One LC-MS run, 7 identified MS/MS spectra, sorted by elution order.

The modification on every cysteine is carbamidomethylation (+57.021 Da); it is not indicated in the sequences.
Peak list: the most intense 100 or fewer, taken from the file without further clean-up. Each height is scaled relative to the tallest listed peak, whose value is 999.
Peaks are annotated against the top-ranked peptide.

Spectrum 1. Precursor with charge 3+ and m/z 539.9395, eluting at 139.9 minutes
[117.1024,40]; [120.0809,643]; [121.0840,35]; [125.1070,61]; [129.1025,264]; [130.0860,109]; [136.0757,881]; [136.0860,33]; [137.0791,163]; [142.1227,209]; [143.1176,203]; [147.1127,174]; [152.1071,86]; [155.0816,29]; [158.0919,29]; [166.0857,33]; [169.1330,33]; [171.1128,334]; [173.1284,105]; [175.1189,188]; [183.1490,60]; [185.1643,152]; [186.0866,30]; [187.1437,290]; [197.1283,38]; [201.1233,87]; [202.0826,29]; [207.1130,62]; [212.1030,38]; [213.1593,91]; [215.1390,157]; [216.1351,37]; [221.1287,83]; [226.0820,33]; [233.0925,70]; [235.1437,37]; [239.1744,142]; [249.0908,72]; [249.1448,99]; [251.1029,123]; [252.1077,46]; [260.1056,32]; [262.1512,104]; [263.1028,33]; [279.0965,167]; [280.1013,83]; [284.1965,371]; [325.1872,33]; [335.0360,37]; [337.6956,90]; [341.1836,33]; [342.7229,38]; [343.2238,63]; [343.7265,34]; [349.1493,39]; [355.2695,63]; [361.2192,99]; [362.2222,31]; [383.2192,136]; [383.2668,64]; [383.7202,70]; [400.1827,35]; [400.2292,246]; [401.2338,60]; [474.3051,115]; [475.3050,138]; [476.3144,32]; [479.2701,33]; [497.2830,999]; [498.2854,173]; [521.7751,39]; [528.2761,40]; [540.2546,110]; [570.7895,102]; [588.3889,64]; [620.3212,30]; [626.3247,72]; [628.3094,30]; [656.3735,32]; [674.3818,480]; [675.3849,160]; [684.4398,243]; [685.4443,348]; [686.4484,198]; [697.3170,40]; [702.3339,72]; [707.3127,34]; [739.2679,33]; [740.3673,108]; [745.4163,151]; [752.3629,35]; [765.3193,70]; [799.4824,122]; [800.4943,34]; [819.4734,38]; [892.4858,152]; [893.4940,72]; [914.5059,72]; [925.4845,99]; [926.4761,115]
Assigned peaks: immonium F (120.0809), y6 (674.3818), a2 (187.1437), y1-H2O (129.1025), y1 (147.1127), y6 13C (675.3849), b2 (215.1390), y8 (892.4858), y7 (745.4163), y1-NH3 (130.0860), y10(2+) (570.7895), y6(2+) (337.6956), y8 13C (893.4940), int PNTSK (528.2761), b2-H2O (197.1283), int PNTS (400.1827), y13(2+) (752.3629), immonium F 13C (121.0840), b6-H2O (707.3127), y6-H2O (656.3735), y11(2+) (628.3094)
Best match: LTFDTM[+15.9949]FAPNTSKK with an M+1 precursor [0.99]
Molecular formula: C72H113N17O23S
Measured neutral mass: 1616.797 Da (M+1 peak)

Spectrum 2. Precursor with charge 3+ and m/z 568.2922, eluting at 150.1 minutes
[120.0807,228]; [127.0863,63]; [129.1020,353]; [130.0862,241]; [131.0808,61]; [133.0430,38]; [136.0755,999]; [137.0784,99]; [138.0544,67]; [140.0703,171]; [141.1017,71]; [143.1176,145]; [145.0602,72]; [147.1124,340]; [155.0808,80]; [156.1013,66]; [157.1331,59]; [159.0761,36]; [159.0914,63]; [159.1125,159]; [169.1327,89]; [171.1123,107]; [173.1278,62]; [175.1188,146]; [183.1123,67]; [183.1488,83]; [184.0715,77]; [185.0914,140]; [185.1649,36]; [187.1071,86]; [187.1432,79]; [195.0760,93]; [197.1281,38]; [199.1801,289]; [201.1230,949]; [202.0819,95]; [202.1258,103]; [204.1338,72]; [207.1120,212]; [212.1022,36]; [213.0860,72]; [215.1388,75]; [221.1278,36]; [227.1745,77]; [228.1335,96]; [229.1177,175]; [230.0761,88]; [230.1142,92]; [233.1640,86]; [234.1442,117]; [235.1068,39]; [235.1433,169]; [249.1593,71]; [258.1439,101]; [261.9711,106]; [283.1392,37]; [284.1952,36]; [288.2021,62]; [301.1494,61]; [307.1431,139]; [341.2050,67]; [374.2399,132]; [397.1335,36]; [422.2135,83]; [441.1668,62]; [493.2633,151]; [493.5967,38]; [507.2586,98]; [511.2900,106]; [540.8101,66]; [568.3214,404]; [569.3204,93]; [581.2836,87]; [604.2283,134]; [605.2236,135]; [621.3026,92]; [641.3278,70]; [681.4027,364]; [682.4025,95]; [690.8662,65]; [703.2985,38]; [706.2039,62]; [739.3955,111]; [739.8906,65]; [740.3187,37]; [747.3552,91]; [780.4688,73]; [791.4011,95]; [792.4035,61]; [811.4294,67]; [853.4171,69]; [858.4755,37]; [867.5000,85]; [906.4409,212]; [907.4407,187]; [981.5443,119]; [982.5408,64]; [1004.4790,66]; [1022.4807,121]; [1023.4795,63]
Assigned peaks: immonium Y (136.0755), y6 (681.4027), y1-H2O (129.1020), y1 (147.1124), y1-NH3 (130.0862), b5-NH3 (605.2236), b5-H2O (604.2283), y3 (374.2399), y9 (981.5443), immonium Y 13C (137.0784), y6 13C (682.4025), b2 (230.1142), y8 (867.5000), int LGHN (422.2135), y7 (780.4688), b2-NH3 (213.0860), y6(2+) (341.2050), y10(2+) (540.8101), y9 13C (982.5408), b4-H2O (441.1668), int VNS (301.1494), b6-H2O (703.2985), int VNS-H2O (283.1392), b2-H2O (212.1022)
Best match: QTDNYVNSVLGHNLK with an M+1 precursor [0.99]
Molecular formula: C73H116N22O25
Measured neutral mass: 1701.855 Da (M+1 peak)

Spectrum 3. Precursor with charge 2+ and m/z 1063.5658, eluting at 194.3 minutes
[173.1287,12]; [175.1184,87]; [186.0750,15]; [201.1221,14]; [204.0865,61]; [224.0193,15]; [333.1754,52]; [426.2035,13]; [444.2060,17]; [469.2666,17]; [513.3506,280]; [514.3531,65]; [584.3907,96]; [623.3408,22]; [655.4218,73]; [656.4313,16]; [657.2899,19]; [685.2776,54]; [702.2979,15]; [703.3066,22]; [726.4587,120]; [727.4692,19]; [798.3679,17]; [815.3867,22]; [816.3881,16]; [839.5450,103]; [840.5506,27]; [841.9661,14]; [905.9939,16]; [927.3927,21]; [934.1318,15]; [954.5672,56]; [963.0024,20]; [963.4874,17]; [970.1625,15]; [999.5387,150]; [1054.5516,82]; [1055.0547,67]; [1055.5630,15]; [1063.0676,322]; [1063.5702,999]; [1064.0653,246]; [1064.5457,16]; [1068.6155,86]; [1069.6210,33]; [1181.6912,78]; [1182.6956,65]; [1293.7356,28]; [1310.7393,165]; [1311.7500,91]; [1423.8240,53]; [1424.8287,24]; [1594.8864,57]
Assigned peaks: prec(2+) 13C (1063.5702), prec(2+) (1063.0676), y4 (513.3506), prec(2+) 13C2 (1064.0653), y12 (1310.7393), y7 (726.4587), y8 (839.5450), y5 (584.3907), y12 13C (1311.7500), y1 (175.1184), y10 (1068.6155), prec-NH3(2+) (1054.5516), y11 (1181.6912), y6 (655.4218), prec-NH3(2+) 13C (1055.0547), y4 13C (514.3531), y11 13C (1182.6956), y15 (1594.8864), y9 (954.5672), b7-NH3 (685.2776), y13 (1423.8240), y10 13C (1069.6210), y8 13C (840.5506), y13 13C (1424.8287), b8 (815.3867), b7 13C (703.3066), b9-NH3 (927.3927), y18(2+) (963.0024), b4 (444.2060), b8-NH3 (798.3679), b8 13C (816.3881), y6 13C (656.4313), prec-NH3(2+) 13C2 (1055.5630), b7 (702.2979), b2 (201.1221), b4-H2O (426.2035), a2 (173.1287)
Best match: LSDQSGNIEINDIAAAPLKR with an M+1 precursor [0.99]
Molecular formula: C90H153N27O32
Measured neutral mass: 2125.117 Da (M+1 peak)

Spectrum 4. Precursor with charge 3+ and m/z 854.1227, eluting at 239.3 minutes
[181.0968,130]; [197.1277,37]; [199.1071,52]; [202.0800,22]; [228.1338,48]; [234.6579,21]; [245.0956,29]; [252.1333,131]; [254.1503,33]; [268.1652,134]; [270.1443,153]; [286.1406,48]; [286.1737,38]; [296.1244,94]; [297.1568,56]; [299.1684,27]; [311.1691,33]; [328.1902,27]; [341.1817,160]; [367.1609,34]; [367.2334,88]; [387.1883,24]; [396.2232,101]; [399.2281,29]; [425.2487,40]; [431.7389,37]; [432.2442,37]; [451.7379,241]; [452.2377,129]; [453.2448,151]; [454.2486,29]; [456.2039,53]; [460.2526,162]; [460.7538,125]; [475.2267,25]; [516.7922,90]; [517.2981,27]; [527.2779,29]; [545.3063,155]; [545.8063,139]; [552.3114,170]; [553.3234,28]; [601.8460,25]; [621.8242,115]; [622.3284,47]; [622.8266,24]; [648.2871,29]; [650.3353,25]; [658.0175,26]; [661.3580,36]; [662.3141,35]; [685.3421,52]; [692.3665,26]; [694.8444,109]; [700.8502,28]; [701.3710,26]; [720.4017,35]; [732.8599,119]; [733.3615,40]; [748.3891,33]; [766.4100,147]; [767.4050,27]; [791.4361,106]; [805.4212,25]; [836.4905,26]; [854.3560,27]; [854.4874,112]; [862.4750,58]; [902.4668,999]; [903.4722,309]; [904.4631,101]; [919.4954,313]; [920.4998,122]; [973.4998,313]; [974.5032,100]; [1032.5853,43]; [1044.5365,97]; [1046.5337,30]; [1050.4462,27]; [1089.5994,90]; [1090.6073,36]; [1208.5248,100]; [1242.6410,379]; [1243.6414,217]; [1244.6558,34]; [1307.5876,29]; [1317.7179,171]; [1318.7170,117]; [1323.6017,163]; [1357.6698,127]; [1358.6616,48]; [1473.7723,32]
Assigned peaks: y9 (902.4668), y13 (1242.6410), y10 (973.4998), b11 (919.4954), y9 13C (903.4722), y9(2+) (451.7379), y13 13C (1243.6414), b15 (1317.7179), b6 (552.3114), int PTAA (341.1817), int PTA (270.1443), b5 (453.2448), b3 (268.1652), int PTA-H2O (252.1333), int PT-H2O (181.0968), y9(2+) 13C (452.2377), y14 (1357.6698), b11 13C (920.4998), b15 13C (1318.7170), y13(2+) (621.8242), b9 (791.4361), b4 (396.2232), y10 13C (974.5032), y11 (1044.5365), b13 (1089.5994), b10 (862.4750), int PAQ (297.1568), int PT (199.1071), y14 13C (1358.6616), int GLG (228.1338), int GID (286.1406), y13(2+) 13C (622.3284), b12 (1032.5853), a5 (425.2487), b2 (197.1277), b13 13C (1090.6073), y6 (661.3580), b8 (720.4017), y7 (748.3891), int GVP (254.1503), int PAAA (311.1691), b5 13C (454.2486), int AGLG (299.1684), y8 (805.4212), y13(2+) 13C2 (622.8266), int GSG (202.0800)
Best match: VPAQGVPAAAGLGIDPTAAPGSGSQITR with an M+1 precursor [0.90] or PVAQGVPAAAGLGIDPTAAPGSGSQITR with an M+1 precursor [0.05]
Molecular formula: C110H183N33O37
Measured neutral mass: 2559.346 Da (M+1 peak)

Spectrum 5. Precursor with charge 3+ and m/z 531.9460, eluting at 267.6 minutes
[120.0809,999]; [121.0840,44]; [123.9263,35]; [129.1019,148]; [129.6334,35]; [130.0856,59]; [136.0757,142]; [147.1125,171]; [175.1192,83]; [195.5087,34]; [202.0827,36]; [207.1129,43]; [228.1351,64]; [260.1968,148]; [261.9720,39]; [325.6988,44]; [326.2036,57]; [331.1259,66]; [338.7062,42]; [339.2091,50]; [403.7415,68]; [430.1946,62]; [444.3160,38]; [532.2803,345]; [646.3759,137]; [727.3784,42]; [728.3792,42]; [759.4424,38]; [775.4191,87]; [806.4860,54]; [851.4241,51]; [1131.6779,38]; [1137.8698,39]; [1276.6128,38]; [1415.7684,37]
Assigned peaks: immonium F (120.0809), y1 (147.1125), y2 (260.1968), y1-H2O (129.1019), y6 (646.3759), y7 (775.4191), b3 (331.1259), int QV (228.1351), b4 (430.1946), y1-NH3 (130.0856), immonium F 13C (121.0840), y4 (444.3160)
Best match: DSQVQLFESDAILK with an M+1 precursor [0.99]
Molecular formula: C70H113N17O25
Measured neutral mass: 1592.816 Da (M+1 peak)

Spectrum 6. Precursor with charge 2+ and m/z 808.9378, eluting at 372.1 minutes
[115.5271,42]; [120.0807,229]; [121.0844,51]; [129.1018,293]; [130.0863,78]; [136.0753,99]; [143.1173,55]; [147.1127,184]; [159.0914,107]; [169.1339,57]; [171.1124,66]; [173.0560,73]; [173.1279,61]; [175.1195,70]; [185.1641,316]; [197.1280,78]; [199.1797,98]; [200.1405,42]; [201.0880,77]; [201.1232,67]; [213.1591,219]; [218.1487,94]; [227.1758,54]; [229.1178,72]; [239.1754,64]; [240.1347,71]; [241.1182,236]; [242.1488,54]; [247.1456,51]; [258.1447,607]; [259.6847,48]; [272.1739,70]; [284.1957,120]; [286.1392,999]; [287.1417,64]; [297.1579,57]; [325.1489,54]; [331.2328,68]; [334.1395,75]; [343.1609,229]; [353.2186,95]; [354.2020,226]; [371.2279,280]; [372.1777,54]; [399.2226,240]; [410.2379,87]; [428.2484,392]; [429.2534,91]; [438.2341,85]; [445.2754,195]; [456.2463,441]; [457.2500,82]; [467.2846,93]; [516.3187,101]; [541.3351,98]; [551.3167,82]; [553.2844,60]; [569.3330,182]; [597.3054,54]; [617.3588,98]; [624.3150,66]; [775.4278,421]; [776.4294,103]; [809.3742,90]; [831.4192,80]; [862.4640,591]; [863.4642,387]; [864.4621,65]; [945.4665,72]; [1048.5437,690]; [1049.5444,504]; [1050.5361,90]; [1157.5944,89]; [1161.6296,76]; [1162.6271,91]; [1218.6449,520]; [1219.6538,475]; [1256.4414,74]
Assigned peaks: b3 (286.1392), y10 (1048.5437), a3 (258.1447), y9 (862.4640), y12 (1218.6449), y10 13C (1049.5444), y12 13C (1219.6538), b5 (456.2463), y8 (775.4278), y4-NH3 (428.2484), y9 13C (863.4642), y1-H2O (129.1018), a4 (371.2279), b4 (399.2226), y4 (445.2754), y1 (147.1127), b6 (569.3330), int GLL (284.1957), immonium W (159.0914), y8 13C (776.4294), y5 (516.3187), a6 (541.3351), int LL-CO (199.1797), y6 (617.3588), y2 (218.1487), y11 13C (1162.6271), y4-NH3 13C (429.2534), b5-H2O (438.2341), b5 13C (457.2500), b6-H2O (551.3167), y1-NH3 (130.0863), y11 (1161.6296), b2 (173.0560), y3 (331.2328), y2-NH3 (201.1232), int GL (171.1124), y9 13C2 (864.4621), b3 13C (287.1417), int GL-CO (143.1173), int LL (227.1758), y2-H2O (200.1405)
Best match: N[+0.9840]GLLGLWSGTTANLAK [0.99]
Molecular formula: C72H117N19O23
Measured neutral mass: 1615.861 Da

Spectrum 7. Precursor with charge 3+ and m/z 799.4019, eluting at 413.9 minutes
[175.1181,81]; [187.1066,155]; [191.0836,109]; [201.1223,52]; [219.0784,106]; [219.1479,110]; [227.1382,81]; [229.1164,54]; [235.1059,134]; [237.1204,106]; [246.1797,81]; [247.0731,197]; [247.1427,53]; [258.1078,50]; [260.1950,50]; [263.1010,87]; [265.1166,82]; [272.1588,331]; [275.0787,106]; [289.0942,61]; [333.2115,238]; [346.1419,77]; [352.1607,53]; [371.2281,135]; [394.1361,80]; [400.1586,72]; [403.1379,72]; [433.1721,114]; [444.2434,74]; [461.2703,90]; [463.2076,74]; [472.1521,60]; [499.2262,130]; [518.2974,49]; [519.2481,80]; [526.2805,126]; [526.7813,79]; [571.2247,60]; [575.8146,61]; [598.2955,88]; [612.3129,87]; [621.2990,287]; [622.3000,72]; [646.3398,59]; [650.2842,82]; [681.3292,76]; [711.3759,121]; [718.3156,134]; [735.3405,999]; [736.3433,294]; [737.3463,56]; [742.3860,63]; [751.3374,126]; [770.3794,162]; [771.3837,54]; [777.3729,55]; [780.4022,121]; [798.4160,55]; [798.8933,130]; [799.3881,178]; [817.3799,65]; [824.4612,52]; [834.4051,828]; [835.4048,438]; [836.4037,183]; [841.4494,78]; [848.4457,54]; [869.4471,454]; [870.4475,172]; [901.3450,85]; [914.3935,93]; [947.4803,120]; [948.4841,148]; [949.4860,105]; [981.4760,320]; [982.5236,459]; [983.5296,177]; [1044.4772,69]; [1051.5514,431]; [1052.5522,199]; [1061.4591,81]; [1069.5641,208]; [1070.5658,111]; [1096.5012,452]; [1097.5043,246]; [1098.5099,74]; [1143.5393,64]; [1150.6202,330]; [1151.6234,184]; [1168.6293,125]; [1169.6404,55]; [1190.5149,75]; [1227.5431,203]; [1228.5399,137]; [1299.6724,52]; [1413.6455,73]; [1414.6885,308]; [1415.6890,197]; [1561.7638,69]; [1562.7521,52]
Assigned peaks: y6 (735.3405), y7 (834.4051), b9 (982.5236), b8 (869.4471), y9 (1096.5012), y7 13C (835.4048), b10-H2O (1051.5514), b3 (272.1588), b11-H2O (1150.6202), y8 (981.4760), b13 (1414.6885), y6 13C (736.3433), y5 (621.2990), y9 13C (1097.5043), y3 (333.2115), b10 (1069.5641), y10 (1227.5431), b10-H2O 13C (1052.5522), b13 13C (1415.6890), int MD (247.0731), b11-H2O 13C (1151.6234), y7 13C2 (836.4037), b9 13C (983.5296), b8 13C (870.4475), b7 (770.3794), int SV (187.1066), y10 13C (1228.5399), b4 (371.2281), int FD-CO (235.1059), y6-NH3 (718.3156), int VFDH (499.2262), b10-H2O(2+) (526.2805), b11 (1168.6293), int SVMD (433.1721), b10 13C (1070.5658), int VF-CO (219.1479), int NC (275.0787), int MD-CO (219.0784), y4 (461.2703), int FD (263.1010), y2 (246.1797), b10-H2O(2+) 13C (526.7813), a8 (841.4494), int VMD (346.1419), y9 13C2 (1098.5099), y4-NH3 (444.2434), y12 (1413.6455), y5 13C (622.3000), int FDH (400.1586), int NCQ (403.1379), b14 (1561.7638), y7-NH3 (817.3799), a7 (742.3860), int CQ (289.0942), b11-H2O(2+) (575.8146), y6 13C2 (737.3463), b11 13C (1169.6404), b7 13C (771.3837), int VF (247.1427), int DHV (352.1607), int IS (201.1223), b12 (1299.6724), b5 (518.2974)
Best match: SAIVFDHVISVMDFVNCQSVK with an M+1 precursor [0.99]
Molecular formula: C106H167N27O32S2
Measured neutral mass: 2395.184 Da (M+1 peak)

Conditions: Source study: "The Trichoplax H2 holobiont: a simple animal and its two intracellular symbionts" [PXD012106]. The sample analysed here came from Trichoplax sp. H2. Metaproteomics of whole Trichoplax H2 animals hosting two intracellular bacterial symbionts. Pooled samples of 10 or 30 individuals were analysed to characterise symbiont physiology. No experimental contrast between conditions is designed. Conditions of this sample: material: whole animals. Protein digestion was performed with trypsin. Acquisition: HCD on Q Exactive.